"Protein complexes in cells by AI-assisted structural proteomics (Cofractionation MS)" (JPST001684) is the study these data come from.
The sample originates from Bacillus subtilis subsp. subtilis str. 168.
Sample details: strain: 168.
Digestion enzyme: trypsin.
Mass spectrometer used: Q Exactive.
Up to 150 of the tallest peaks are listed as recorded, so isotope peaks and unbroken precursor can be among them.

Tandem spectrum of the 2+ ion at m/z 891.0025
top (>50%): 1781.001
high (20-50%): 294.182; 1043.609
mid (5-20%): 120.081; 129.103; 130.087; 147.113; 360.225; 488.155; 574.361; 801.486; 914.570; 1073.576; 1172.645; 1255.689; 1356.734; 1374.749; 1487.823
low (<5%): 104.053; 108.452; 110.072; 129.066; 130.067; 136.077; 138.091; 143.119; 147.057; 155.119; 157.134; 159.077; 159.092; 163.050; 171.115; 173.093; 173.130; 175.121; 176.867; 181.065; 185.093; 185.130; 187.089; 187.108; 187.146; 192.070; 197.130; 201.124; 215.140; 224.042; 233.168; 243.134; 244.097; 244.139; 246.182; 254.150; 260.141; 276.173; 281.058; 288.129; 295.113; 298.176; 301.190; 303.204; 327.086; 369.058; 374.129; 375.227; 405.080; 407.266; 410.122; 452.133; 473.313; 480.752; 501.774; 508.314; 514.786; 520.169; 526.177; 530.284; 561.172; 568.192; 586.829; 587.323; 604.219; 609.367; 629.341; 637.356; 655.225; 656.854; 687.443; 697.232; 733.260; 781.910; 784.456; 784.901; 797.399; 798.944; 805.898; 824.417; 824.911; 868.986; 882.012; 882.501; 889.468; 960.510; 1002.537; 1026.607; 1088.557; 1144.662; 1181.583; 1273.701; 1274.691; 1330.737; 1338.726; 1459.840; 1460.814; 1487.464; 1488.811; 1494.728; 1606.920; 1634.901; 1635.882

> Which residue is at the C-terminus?
The residue is lysine (K).

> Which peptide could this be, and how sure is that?
1) IAFTGRNELAVTTLFK	firm

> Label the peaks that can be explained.
120.081,Imm-F
129.103,y(1)-H2O
130.087,y(1)-NH3
147.113,y(1)
157.134,a(2)
185.130,b(2)
276.173,y(2)-H2O
294.182,y(2)
407.266,y(3)
501.774,b(9)²⁺
508.314,y(4)
586.829,b(11)²⁺
609.367,y(5)
629.341,b(6)-NH3
637.356,b(12)²⁺
798.944,y(14)²⁺
882.012,prec-H2O²⁺
882.501,prec-NH3²⁺
1002.537,b(9)
1073.576,b(10)
1172.645,b(11)
1255.689,b(12)-H2O
1273.701,b(12)
1330.737,y(12)-H2O
1356.734,b(13)-H2O
1374.749,b(13)
1459.840,a(14)
1487.823,b(14)
1634.901,b(15)
1781.001,prec